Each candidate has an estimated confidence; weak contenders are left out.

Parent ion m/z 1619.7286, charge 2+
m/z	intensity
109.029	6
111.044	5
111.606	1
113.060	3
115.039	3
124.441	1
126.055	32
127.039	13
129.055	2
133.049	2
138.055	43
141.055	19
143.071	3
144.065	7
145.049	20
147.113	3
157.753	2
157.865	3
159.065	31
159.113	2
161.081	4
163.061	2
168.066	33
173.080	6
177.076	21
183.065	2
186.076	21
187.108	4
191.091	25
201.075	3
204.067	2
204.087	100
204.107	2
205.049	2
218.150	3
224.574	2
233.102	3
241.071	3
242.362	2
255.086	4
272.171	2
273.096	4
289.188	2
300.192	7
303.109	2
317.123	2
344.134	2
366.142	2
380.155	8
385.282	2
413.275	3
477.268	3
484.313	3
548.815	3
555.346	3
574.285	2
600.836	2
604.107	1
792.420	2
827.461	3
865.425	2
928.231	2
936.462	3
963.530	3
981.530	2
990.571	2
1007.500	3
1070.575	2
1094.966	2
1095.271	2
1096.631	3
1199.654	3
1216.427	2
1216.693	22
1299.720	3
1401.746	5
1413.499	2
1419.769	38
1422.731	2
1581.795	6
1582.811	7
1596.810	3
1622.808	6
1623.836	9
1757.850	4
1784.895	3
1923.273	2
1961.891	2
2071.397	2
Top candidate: SVIIAAANSTAAK with an N-glycan of about 2020 Da, composition not settled, taking the precursor as the M+2 isotope peak
Est. probability: 90%
Identified fragments: 147.113 [y1], 218.150 [y2], 289.188 [y3], 477.268 [y5], 187.108 [b2], 300.192 [b3], 413.275 [b4], 484.313 [b5], 555.346 [b6], 827.461 [b9], 1070.575 [b12], 574.285 [y6-NH3], 981.530 [b11-H2O], 159.113 [a2], 385.282 [a4], 138.055 [HexNAc fragment oxonium], 144.065 [HexNAc fragment oxonium], 168.066 [HexNAc-2H2O oxonium], 186.076 [HexNAc-H2O oxonium], 204.087 [HexNAc oxonium], 366.142 [HexHexNAc oxonium], 1216.693 [Y0], 1419.769 [Y1], 1784.895 [Y3]

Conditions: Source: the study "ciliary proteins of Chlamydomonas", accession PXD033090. Organism of origin: Chlamydomonas reinhardtii. Conditions of this sample: strain: 21gr (CC-1690, mt+); genotype: wild type; material: cilia. Cleavage enzyme: trypsin. MS2 spectra: HCD, acquired on Q Exactive HF.